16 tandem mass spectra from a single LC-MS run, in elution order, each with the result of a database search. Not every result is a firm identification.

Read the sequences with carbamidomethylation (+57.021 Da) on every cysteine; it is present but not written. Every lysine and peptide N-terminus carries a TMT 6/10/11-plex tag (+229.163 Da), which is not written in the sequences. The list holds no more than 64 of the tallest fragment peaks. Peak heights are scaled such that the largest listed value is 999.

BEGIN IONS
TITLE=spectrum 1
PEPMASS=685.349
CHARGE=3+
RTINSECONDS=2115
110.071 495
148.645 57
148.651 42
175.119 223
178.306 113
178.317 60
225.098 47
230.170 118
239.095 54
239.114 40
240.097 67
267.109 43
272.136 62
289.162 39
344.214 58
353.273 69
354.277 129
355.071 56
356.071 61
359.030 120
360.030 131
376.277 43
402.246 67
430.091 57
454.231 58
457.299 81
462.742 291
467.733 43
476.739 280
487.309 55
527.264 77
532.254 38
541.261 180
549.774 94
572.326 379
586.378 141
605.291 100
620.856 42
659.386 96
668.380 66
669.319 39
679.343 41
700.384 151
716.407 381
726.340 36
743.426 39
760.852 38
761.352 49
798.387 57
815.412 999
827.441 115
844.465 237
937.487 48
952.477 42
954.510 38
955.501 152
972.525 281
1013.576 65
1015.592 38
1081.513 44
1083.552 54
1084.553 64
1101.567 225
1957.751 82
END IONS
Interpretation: NLDQDHEQQGGSILNR as its M+1 isotope (99%)
Modified residues: only the fixed ones
Monoisotopic mass: 2052.0187 Da
Share of listed intensity explained: 71%
Precursor neutral mass: 2053.025 Da (M+1 peak)
Peak annotations: 175.12 y1, 289.16 y2, 402.25 y3, 659.39 y6, 716.41 y7, 844.47 y8, 972.53 y9, 1101.57 y10, 344.21 b1, 457.30 b2, 572.33 b3, 700.38 b4, 815.41 b5, 952.48 b6, 476.74 b6++, 1081.51 b7, 541.26 b7++, 605.29 b8++, 669.32 b9++, 726.34 b11++, 272.14 y2-NH3, 827.44 y8-NH3, 954.51 y9-H2O, 955.50 y9-NH3, 1083.55 y10-H2O, 798.39 b5-NH3, 467.73 b6-H2O++, 532.25 b7-H2O++, 760.85 b12-H2O++, 679.34 precursor-NH3+++, 239.11 internal HE-CO, 267.11 internal HE, 110.07 imm(H), 230.17 whole tag, 761.35 b12-H2O++ 13C, 1084.55 y10-H2O 13C

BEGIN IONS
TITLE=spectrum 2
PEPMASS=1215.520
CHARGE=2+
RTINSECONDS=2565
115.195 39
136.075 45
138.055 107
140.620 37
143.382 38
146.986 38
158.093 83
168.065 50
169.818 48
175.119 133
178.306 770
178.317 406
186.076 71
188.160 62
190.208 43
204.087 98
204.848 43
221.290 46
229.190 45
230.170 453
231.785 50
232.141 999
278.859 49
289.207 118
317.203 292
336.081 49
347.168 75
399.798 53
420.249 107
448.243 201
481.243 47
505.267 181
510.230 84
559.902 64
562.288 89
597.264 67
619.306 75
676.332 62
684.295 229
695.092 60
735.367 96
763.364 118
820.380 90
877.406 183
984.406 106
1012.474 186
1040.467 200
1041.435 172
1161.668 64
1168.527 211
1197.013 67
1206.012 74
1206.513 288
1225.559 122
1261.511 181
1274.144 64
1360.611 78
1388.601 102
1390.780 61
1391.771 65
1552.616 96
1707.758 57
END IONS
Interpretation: SMGGGGSGGYQGYGGNESSYDGR as its M+1 isotope (99%)
Modified residues: only the fixed ones
Monoisotopic mass: 2428.0189 Da
Share of listed intensity explained: 68%
Precursor neutral mass: 2429.025 Da (M+1 peak)
Peak annotations: 175.12 y1, 232.14 y2, 347.17 y3, 510.23 y4, 597.26 y5, 684.30 y6, 984.41 y9, 1041.44 y10, 1261.51 y12, 1552.62 y14, 317.20 b1, 448.24 b2, 505.27 b3, 562.29 b4, 619.31 b5, 676.33 b6, 763.36 b7, 820.38 b8, 877.41 b9, 1040.47 b10, 1168.53 b11, 1225.56 b12, 1388.60 b13, 158.09 y1-NH3, 289.21 a1, 420.25 a2, 735.37 a7, 1012.47 a10, 1360.61 a13, 1206.01 precursor-H2O++, 1206.51 precursor-NH3++, 136.08 imm(Y), 230.17 whole tag

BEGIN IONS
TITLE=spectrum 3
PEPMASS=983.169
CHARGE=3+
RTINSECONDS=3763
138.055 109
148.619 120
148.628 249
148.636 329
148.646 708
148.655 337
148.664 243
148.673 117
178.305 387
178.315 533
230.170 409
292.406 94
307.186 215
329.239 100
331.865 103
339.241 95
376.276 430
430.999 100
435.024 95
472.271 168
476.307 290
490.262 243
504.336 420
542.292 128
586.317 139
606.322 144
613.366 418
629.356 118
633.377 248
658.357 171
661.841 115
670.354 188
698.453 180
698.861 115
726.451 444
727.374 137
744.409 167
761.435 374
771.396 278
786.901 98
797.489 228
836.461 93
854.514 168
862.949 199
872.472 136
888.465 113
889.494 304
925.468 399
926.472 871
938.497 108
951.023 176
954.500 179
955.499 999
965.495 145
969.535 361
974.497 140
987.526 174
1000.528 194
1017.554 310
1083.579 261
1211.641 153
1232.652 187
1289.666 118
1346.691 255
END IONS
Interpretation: VFHLAGN(deam)NQQGGFGGSQQQQEQK as its M+1 isotope (85%) or VFHLAGNN(deam)QQGGFGGSQQQQEQK as its M+1 isotope (5%)
Modified residues: deamidation on N7
Monoisotopic mass: 2945.4786 Da
Share of listed intensity explained: 46%
Precursor neutral mass: 2946.485 Da (M+1 peak)
Peak annotations (top candidate): 376.28 y1, 504.34 y2, 633.38 y3, 761.44 y4, 889.49 y5, 1017.55 y6, 1232.65 y8, 1289.67 y9, 1346.69 y10, 329.24 b1, 476.31 b2, 613.37 b3, 307.19 b3++, 726.45 b4, 797.49 b5, 854.51 b6, 969.54 b7, 1083.58 b8, 542.29 b8++, 1211.64 b9, 606.32 b9++, 670.35 b10++, 698.86 b11++, 727.37 b12++, 744.41 y4-NH3, 872.47 y5-NH3, 1000.53 y6-NH3, 661.84 b10-NH3++, 698.45 a4, 230.17 whole tag

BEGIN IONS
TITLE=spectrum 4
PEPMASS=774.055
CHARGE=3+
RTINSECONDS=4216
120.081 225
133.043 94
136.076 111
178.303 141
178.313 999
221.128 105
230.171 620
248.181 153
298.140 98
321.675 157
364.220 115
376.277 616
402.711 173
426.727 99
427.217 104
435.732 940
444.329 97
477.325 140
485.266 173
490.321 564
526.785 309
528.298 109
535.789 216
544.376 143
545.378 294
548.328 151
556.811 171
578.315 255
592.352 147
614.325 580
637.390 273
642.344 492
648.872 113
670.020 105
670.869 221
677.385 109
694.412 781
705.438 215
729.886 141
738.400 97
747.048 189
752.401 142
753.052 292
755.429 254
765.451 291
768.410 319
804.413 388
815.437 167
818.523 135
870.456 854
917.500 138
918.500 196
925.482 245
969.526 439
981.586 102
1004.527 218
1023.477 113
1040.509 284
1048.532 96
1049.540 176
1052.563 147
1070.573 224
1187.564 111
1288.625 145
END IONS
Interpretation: YANPEIMIM(ox)ENGYGDK as its M+1 isotope (75%)
Precursor neutral mass: 2319.143 Da (M+1 peak)
Peak annotations: 376.28 y1, 548.33 y3, 768.41 y5, 578.32 b3, 804.41 b5, 917.50 b6, 1048.53 b7, 136.08 imm(Y), 230.17 whole tag, 918.50 b6 13C, 1049.54 b7 13C

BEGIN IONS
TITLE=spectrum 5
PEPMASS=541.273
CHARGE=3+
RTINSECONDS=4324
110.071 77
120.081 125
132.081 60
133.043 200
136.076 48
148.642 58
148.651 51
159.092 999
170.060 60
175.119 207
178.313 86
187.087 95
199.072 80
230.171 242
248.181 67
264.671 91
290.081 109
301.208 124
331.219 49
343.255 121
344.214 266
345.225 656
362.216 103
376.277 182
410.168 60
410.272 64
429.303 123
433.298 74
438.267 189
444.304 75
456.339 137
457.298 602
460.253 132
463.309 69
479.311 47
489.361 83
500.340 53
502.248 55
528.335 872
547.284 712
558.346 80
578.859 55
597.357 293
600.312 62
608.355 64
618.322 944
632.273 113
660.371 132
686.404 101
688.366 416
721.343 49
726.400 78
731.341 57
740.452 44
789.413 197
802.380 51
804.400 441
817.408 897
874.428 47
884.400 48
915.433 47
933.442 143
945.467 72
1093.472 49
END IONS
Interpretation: NLACEWASDGIR as its M+1 isotope (99%)
Modified residues: only the fixed ones
Monoisotopic mass: 1619.7929 Da
Share of listed intensity explained: 71%
From protein: Tropinone reductase homolog At1g07440 (At1g07440, P0DKI3)
Precursor neutral mass: 1620.797 Da (M+1 peak)
Peak annotations: 175.12 y1, 345.23 y3, 460.25 y4, 547.28 y5, 618.32 y6, 804.40 y7, 933.44 y8, 1093.47 y9, 344.21 b1, 457.30 b2, 528.34 b3, 688.37 b4, 817.41 b5, 600.31 y6-H2O, 915.43 y8-H2O, 429.30 a2, 500.34 a3, 660.37 a4, 789.41 a5, 290.08 internal CE, 133.04 imm(C(cam)), 159.09 imm(W), 230.17 whole tag

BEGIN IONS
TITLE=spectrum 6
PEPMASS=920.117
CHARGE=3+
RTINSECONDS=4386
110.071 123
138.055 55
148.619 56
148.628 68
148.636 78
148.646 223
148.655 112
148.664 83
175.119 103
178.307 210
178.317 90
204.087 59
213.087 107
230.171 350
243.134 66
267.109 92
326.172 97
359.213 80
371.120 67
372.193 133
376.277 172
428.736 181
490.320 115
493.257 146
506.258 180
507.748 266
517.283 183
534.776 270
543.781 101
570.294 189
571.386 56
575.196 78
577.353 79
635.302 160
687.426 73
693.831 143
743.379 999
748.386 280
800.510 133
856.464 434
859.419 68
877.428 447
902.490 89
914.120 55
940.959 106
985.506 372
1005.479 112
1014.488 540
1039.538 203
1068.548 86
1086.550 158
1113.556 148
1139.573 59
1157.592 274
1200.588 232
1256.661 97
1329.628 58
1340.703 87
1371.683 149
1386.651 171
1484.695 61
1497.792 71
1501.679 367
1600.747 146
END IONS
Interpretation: ETGPEIETAVDGESVHEIETTER as its M+1 isotope (99%)
Modified residues: only the fixed ones
Monoisotopic mass: 2756.3191 Da
Share of listed intensity explained: 66%
Precursor neutral mass: 2757.329 Da (M+1 peak)
Peak annotations: 175.12 y1, 506.26 y4, 635.30 y5, 748.39 y6, 877.43 y7, 1014.49 y8, 507.75 y8++, 1113.56 y9, 1200.59 y10, 1329.63 y11, 1386.65 y12, 693.83 y12++, 1501.68 y13, 1600.75 y14, 359.21 b1, 517.28 b3, 743.38 b5, 856.46 b6, 985.51 b7, 1086.55 b8, 1157.59 b9, 1256.66 b10, 1371.68 b11, 940.96 b16++, 1005.48 b17++, 859.42 y7-H2O, 1068.55 b8-H2O, 1139.57 b9-H2O, 243.13 internal EI, 267.11 internal HE, 110.07 imm(H), 230.17 whole tag

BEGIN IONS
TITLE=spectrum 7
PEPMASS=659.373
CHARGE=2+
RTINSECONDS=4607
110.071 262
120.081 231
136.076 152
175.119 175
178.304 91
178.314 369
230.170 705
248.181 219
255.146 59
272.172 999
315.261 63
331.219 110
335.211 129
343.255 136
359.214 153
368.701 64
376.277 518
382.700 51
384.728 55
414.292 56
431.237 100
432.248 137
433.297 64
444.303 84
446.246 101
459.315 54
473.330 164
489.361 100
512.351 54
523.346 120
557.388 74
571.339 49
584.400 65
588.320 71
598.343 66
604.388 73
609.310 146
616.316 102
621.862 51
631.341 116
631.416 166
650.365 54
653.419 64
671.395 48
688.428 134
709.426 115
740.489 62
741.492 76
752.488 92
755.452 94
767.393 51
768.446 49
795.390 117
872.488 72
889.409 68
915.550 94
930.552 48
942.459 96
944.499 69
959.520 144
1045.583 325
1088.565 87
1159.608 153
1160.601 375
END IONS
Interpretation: LTIMIEDPR as its M+1 isotope (90%)
Modified residues: only the fixed ones
Monoisotopic mass: 1315.7373 Da
Share of listed intensity explained: 32%
Precursor neutral mass: 1316.731 Da (M+1 peak)
Peak annotations: 175.12 y1, 272.17 y2, 343.26 b1, 444.30 b2, 557.39 b3, 688.43 b4, 930.55 b6, 1045.58 b7, 255.15 y2-NH3, 315.26 a1, 650.37 precursor-NH3++, 230.17 whole tag

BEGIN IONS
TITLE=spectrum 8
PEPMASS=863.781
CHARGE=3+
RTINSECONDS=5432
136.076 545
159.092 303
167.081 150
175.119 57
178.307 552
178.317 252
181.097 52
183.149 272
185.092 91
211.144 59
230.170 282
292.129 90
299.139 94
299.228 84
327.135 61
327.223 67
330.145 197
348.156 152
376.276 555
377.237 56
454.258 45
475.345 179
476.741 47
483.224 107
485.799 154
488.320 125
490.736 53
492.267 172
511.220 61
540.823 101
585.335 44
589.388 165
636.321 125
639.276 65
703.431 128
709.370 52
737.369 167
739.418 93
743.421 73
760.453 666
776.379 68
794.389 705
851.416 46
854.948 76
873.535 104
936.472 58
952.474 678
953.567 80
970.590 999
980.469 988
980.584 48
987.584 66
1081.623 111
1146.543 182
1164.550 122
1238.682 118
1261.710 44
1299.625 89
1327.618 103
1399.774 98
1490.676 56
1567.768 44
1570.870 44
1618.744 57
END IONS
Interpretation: FDSGTGWPSYYQPIGNNVK as its M+1 isotope (99%)
Modified residues: only the fixed ones
Monoisotopic mass: 2587.3113 Da
Share of listed intensity explained: 80%
Precursor neutral mass: 2588.321 Da (M+1 peak)
Peak annotations: 376.28 y1, 475.35 y2, 589.39 y3, 703.43 y4, 760.45 y5, 873.54 y6, 970.59 y7, 485.80 y7++, 1261.71 y9, 377.24 b1, 492.27 b2, 636.32 b4, 737.37 b5, 794.39 b6, 980.47 b7, 1164.55 b9, 1327.62 b10, 1490.68 b11, 1618.74 b12, 743.42 y5-NH3, 953.57 y7-NH3, 1081.62 y8-NH3, 776.38 b6-H2O, 1146.54 b9-H2O, 709.37 a5, 952.47 a7, 1299.63 a10, 167.08 internal PS-H2O, 183.15 internal PI-CO, 185.09 internal PS, 211.14 internal PI, 292.13 internal YQ, 299.14 internal YY-CO, 327.14 internal YY, 330.15 internal PSY-H2O, 348.16 internal PSY, 511.22 internal PSYY, 639.28 internal PSYYQ, 136.08 imm(Y), 159.09 imm(W), 230.17 whole tag

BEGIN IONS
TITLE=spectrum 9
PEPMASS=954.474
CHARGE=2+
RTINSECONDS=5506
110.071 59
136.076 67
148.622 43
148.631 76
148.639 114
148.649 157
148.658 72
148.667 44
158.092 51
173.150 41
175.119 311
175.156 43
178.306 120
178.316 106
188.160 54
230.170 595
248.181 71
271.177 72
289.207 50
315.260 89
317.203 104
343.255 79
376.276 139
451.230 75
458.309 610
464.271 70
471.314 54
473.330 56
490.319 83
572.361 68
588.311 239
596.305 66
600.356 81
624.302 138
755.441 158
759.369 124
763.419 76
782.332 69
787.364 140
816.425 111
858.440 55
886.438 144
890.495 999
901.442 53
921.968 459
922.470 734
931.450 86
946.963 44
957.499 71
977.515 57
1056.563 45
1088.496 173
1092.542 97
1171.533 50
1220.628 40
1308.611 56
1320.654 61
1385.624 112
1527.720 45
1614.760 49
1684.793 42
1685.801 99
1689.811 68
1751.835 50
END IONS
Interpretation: SFCYVSDM(ox)VDGLIR as its M+1 isotope (99%)
Modified residues: oxidation on M8
Monoisotopic mass: 1905.9168 Da
Share of listed intensity explained: 52%
From protein: UDP-glucuronic acid decarboxylase 3 (UXS3, Q9FIE8)
Precursor neutral mass: 1906.933 Da (M+1 peak)
Peak annotations: 175.12 y1, 458.31 y4, 317.20 b1, 464.27 b2, 624.30 b3, 787.36 b4, 886.44 b5, 1088.50 b7, 158.09 y1-NH3, 271.18 y2-NH3, 755.44 y7-CH4SO, 957.50 y9-CH4SO, 1056.56 y10-CH4SO, 1171.53 b8-CH4SO, 1385.62 b10-CH4SO, 289.21 a1, 596.31 a3, 759.37 a4, 858.44 a5, 921.97 precursor-CH4SO++, 136.08 imm(Y), 230.17 whole tag, 922.47 precursor-CH4SO++ 13C

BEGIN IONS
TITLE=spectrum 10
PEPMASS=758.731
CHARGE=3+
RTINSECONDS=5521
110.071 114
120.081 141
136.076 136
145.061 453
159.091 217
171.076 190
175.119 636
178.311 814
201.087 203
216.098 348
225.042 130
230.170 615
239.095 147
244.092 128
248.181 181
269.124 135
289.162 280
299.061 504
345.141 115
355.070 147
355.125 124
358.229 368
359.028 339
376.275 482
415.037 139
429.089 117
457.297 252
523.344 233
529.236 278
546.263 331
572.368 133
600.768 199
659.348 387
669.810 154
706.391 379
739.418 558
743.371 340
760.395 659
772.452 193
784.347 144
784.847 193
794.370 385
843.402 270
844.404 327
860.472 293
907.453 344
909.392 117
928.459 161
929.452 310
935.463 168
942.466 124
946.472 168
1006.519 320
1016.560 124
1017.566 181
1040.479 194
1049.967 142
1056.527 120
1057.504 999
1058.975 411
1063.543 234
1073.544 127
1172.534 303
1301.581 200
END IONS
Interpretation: QFCELVGPM(ox)NISEFK as its M+1 isotope (95%)
Modified residues: oxidation on M9
Monoisotopic mass: 2272.1638 Da
Share of listed intensity explained: 21%
Precursor neutral mass: 2273.171 Da (M+1 peak)
Peak annotations: 376.28 y1, 523.34 y2, 739.42 y4, 358.23 b1, 794.37 b4, 907.45 b5, 1006.52 b6, 1063.54 b7, 120.08 imm(F), 230.17 whole tag

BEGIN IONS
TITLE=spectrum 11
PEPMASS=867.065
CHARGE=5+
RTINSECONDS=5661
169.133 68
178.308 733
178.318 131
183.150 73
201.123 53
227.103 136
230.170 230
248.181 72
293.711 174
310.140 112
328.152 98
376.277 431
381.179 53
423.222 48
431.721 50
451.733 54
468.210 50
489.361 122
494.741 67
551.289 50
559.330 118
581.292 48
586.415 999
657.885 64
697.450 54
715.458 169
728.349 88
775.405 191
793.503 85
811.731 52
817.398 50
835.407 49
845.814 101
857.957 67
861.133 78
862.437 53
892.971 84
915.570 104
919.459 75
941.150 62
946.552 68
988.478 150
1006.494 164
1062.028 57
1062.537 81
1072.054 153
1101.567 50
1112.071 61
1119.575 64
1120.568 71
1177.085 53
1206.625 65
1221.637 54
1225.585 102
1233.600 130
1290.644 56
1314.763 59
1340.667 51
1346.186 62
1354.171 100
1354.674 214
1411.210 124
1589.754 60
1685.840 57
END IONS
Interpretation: DTITDSGSISNNDDTKVEDLQLPVPETASLEPIK as its M+2 isotope (85%)
Modified residues: only the fixed ones
Monoisotopic mass: 4328.2731 Da
Share of listed intensity explained: 56%
Precursor neutral mass: 4330.289 Da (M+2 peak)
Peak annotations: 376.28 y1, 489.36 y2, 586.42 y3, 293.71 y3++, 715.46 y4, 915.57 y6, 559.33 b3, 775.41 b5, 862.44 b6, 919.46 b7, 1006.49 b8, 1119.58 b9, 1062.03 b16++, 1233.60 b19++, 1354.17 b21++, 697.45 y4-H2O, 988.48 b8-H2O, 1101.57 b9-H2O, 201.12 internal SI, 227.10 internal PE, 310.14 internal PET-H2O, 328.15 internal PET, 423.22 internal PVPE, 230.17 whole tag, 1062.54 b16++ 13C, 1354.67 b21++ 13C

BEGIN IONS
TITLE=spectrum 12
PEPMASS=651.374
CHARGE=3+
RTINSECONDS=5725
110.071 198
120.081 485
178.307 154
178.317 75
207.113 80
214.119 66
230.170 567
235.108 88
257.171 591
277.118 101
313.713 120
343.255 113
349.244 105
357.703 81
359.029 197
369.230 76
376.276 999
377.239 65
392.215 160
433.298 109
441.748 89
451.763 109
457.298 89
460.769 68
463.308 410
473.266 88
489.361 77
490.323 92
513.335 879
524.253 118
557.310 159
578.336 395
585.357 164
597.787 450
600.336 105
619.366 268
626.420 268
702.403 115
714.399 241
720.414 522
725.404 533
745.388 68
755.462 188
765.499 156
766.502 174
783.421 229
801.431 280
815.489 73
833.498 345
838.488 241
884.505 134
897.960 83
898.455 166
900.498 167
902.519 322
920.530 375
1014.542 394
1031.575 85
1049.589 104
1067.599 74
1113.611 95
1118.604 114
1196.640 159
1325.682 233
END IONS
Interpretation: LFETISFEELHK as its M+1 isotope (99%)
Modified residues: only the fixed ones
Monoisotopic mass: 1950.0868 Da
Share of listed intensity explained: 59%
From protein: Probable ethanolamine kinase (EMB1187, O81024)
Precursor neutral mass: 1951.100 Da (M+1 peak)
Peak annotations: 376.28 y1, 513.34 y2, 257.17 y2++, 626.42 y3, 313.71 y3++, 755.46 y4, 884.51 y5, 1031.58 y6, 1118.60 y7, 343.26 b1, 490.32 b2, 619.37 b3, 720.41 b4, 833.50 b5, 920.53 b6, 1067.60 b7, 1196.64 b8, 1325.68 b9, 369.23 y4-H2O++, 1014.54 y6-NH3, 702.40 b4-H2O, 815.49 b5-H2O, 902.52 b6-H2O, 1049.59 b7-H2O, 207.11 internal SF-CO, 235.11 internal SF, 277.12 internal FE, 110.07 imm(H), 120.08 imm(F), 230.17 whole tag

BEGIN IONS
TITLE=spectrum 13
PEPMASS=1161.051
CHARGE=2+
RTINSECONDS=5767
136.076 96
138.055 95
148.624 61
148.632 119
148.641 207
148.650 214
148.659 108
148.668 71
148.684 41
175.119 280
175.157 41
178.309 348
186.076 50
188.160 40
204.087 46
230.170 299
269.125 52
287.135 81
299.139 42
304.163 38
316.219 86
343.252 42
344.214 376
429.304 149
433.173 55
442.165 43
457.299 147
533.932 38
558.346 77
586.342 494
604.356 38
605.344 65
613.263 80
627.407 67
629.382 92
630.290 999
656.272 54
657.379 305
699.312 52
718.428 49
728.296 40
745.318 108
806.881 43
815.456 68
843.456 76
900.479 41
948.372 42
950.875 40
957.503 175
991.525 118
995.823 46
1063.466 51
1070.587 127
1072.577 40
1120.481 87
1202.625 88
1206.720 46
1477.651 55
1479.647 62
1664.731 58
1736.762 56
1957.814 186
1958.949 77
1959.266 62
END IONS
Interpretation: NLEAWGGLMGPGYN(deam)YYER as its M+1 isotope (90%)
Modified residues: deamidation on N14
Monoisotopic mass: 2319.0833 Da
Share of listed intensity explained: 59%
Precursor neutral mass: 2320.087 Da (M+1 peak)
Peak annotations: 175.12 y1, 304.16 y2, 630.29 y4, 745.32 y5, 1477.65 y13, 344.21 b1, 457.30 b2, 586.34 b3, 657.38 b4, 843.46 b5, 900.48 b6, 957.50 b7, 1070.59 b8, 287.14 y2-NH3, 613.26 y4-NH3, 728.30 y5-NH3, 948.37 y7-NH3, 316.22 a1, 429.30 a2, 558.35 a3, 629.38 a4, 433.17 internal PGYN(deam), 442.17 internal YN(deam)Y, 136.08 imm(Y), 230.17 whole tag

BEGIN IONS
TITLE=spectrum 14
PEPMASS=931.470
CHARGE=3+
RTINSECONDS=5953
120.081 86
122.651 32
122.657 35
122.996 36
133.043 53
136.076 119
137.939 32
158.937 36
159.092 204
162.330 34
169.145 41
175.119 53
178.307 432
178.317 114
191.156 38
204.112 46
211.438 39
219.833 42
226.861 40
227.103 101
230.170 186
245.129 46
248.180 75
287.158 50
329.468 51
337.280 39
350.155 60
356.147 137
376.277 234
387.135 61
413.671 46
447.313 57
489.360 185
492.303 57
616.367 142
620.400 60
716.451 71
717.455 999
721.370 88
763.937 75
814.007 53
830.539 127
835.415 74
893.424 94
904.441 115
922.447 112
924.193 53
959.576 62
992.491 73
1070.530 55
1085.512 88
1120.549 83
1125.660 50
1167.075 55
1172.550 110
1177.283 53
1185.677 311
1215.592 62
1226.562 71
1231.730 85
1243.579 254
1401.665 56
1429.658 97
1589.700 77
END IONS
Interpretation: VYGGDGGSYSAW(ox)CPEELPMLK as its M+2 isotope (85%)
Modified residues: oxidation on W12
Monoisotopic mass: 2789.3446 Da
Share of listed intensity explained: 58%
Precursor neutral mass: 2791.388 Da (M+2 peak)
Peak annotations: 376.28 y1, 489.36 y2, 620.40 y3, 717.46 y4, 830.54 y5, 959.58 y6, 1185.68 y8, 492.30 b2, 721.37 b5, 835.42 b7, 922.45 b8, 1085.51 b9, 1172.55 b10, 1243.58 b11, 904.44 b8-H2O, 1215.59 a11, 227.10 internal PE, 356.15 internal PEE, 387.14 internal CPE, 133.04 imm(C(cam)), 136.08 imm(Y), 159.09 imm(W), 230.17 whole tag

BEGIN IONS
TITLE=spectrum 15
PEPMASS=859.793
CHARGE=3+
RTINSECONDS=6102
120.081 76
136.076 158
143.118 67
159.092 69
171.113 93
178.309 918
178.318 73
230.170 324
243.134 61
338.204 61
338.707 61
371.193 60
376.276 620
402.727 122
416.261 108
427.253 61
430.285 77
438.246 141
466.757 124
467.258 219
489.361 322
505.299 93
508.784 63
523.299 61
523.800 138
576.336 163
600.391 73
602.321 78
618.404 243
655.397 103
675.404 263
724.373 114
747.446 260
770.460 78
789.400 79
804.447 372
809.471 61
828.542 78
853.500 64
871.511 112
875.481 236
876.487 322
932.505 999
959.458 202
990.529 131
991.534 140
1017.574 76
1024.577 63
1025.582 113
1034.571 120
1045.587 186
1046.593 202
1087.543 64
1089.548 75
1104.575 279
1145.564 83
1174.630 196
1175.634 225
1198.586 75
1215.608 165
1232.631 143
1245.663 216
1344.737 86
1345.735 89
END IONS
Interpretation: FQAVEAGIEAVQNNEEELK as its M+1 isotope (99%)
Modified residues: only the fixed ones
Monoisotopic mass: 2575.3535 Da
Share of listed intensity explained: 63%
Precursor neutral mass: 2576.357 Da (M+1 peak)
Peak annotations: 376.28 y1, 489.36 y2, 618.40 y3, 747.45 y4, 876.49 y5, 990.53 y6, 1104.58 y7, 1232.63 y8, 505.30 b2, 576.34 b3, 675.40 b4, 804.45 b5, 875.48 b6, 932.51 b7, 1045.59 b8, 1174.63 b9, 1245.66 b10, 1344.74 b11, 600.39 y3-H2O, 1087.54 y7-NH3, 1215.61 y8-NH3, 143.12 internal AV-CO, 171.11 internal AV, 243.13 internal IE, 371.19 internal AVEA, 120.08 imm(F), 230.17 whole tag, 991.53 y6 13C, 1046.59 b8 13C, 1175.63 b9 13C, 1345.74 b11 13C

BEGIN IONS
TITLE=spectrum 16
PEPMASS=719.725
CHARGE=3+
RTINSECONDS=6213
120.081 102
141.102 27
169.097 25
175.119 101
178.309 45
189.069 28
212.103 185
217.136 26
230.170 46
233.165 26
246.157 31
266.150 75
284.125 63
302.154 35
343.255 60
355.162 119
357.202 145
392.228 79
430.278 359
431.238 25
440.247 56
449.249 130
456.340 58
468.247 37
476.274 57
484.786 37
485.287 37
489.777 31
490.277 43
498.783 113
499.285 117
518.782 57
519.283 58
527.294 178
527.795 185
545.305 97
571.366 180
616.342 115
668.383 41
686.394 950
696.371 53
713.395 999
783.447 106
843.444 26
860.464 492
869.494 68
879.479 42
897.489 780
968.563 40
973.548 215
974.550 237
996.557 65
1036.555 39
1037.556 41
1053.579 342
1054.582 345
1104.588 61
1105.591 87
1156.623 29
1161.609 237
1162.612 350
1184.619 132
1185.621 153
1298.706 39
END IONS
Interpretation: LLDDPNVGMLFPADAIAR (75%) or LLDDPNVGMIFPADAIAR (25%)
Precursor neutral mass: 2156.153 Da
Peak annotations (top candidate): 175.12 y1, 246.16 y2, 430.28 y4, 545.31 y5, 616.34 y6, 713.40 y7, 357.20 y7++, 860.46 y8, 973.55 y9, 1104.59 y10, 1161.61 y11, 343.26 b1, 456.34 b2, 571.37 b3, 686.39 b4, 783.45 b5, 897.49 b6, 996.56 b7, 1053.58 b8, 1184.62 b9, 527.29 y5-H2O, 696.37 y7-NH3, 843.44 y8-NH3, 668.38 b4-H2O, 879.48 b6-H2O, 1036.56 b8-NH3, 869.49 a6, 968.56 a7, 1156.62 a9, 141.10 internal PA-CO, 169.10 internal PA, 189.07 internal GM, 212.10 internal PN, 284.13 internal PAD, 302.15 internal GML, 355.16 internal PADA, 468.25 internal PADAI, 120.08 imm(F), 230.17 whole tag, 974.55 y9 13C, 1037.56 b8-NH3 13C, 1054.58 b8 13C, 1185.62 b9 13C

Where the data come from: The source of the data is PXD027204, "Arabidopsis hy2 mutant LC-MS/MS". Species of origin: Arabidopsis thaliana. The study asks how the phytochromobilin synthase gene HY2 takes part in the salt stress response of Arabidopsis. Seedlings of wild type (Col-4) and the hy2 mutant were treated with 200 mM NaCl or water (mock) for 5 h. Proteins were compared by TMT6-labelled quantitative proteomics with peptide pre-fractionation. Conditions of this sample: strain: Col-4; material: seedlings; genotype: wild type; medium: half-strength Murashige and Skoog, 1% sucrose, agar; fraction: 5. Digested with trypsin. The instrument in this experiment was Orbitrap Fusion Lumos; ions were fragmented by HCD.